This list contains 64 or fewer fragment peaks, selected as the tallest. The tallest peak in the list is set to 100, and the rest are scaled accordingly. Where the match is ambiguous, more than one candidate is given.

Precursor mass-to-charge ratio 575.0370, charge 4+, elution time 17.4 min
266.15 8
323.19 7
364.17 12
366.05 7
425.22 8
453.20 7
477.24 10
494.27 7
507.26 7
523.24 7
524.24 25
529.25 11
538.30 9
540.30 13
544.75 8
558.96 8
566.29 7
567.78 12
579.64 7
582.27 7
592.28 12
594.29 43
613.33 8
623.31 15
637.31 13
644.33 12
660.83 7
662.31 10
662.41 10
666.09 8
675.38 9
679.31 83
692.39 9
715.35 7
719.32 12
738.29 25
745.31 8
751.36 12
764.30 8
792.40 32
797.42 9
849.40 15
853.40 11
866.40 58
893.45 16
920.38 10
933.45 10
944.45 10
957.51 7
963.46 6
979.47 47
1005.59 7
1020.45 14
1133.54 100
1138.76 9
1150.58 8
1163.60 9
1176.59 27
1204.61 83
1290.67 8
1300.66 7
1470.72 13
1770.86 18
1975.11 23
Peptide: KAADHVEDLPGALSTLSDLHAH (confident, 99%)
PTMs: none
Formula: C99H157N29O34
Monoisotopic mass: 2296.1448 Da
Share of listed intensity explained: 56%
Bond coverage: 12 of 21
Fragment ions: 364.17 -> y3; 477.24 -> y4; 523.24 -> b5; 538.30 -> y10-H2O++; 540.30 -> b16+++; 592.28 -> y5; 594.29 -> b12-NH3++; 679.31 -> y6; 751.36 -> b7; 792.40 -> y7; 849.40 -> b8-NH3; 866.40 -> b8; 893.45 -> y8; 979.47 -> b9; 1133.54 -> b11; 1176.59 -> a12; 1204.61 -> b12; 1300.66 -> b13-NH3

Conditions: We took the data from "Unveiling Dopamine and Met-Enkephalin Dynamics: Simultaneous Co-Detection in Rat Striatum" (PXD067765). Derived from Rattus norvegicus. The sample: material: striatal slice releasate; extract: C18 microbead capture. The peptides went into the measurement without being digested by a protease. MS/MS acquired on timsTOF Pro 2.